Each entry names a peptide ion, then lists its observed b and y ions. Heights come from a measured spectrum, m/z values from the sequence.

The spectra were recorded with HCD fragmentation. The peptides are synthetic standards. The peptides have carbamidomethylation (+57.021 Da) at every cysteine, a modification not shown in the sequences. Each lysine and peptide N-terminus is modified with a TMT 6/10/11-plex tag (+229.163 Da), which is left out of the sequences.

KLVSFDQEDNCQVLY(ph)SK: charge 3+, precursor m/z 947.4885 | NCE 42
294.218 12 b1 2+
350.760 15 b2 2+
376.276 47 y1
400.294 27 b3 2+
443.810 20 b4 2+
463.308 49 y2
517.344 5 b5 2+
574.858 100 b6 2+
587.428 28 b1
638.887 22 b7 2+
700.512 16 b2
703.408 16 b8 2+
706.337 37 y3
760.922 27 b9 2+
799.581 15 b3
817.943 11 b10 2+
819.422 34 y4
886.613 6 b4
897.958 7 b11 2+
918.490 14 y5
1033.681 3 b5
1148.708 18 b6
1276.767 4 b7
1405.809 4 b8

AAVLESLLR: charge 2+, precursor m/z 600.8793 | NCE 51
175.119 79 y1
288.203 12 y2
301.207 45 b1
372.244 84 b2
401.287 6 y3
471.313 100 b3
488.319 20 y4
584.397 52 b4
617.362 3 y5
713.440 42 b5
730.446 3 y6
800.472 12 b6
829.514 2 y7
900.551 3 y8

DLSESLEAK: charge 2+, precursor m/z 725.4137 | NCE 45
345.197 100 b1
376.276 40 y1
447.313 29 y2
458.281 23 b2
545.313 25 b3
576.355 11 y3
674.356 39 b4
689.440 5 y4
761.388 34 b5
776.472 10 y5
874.472 10 b6
905.514 4 y6
992.546 3 y7
1003.515 13 b7
1074.552 4 b8
1105.630 2 y8

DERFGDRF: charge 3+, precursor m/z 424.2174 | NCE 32
166.086 4 y1
247.622 1 y4 2+
315.674 9 b3 2+
321.156 2 y5 2+
322.187 16 y2
345.197 100 b1
389.208 2 b4 2+
399.206 11 y6 2+
417.719 2 b5 2+
437.214 3 y3
463.728 91 y7 2+
474.240 12 b2
475.232 27 b6 2+
494.236 34 y4
641.304 24 y5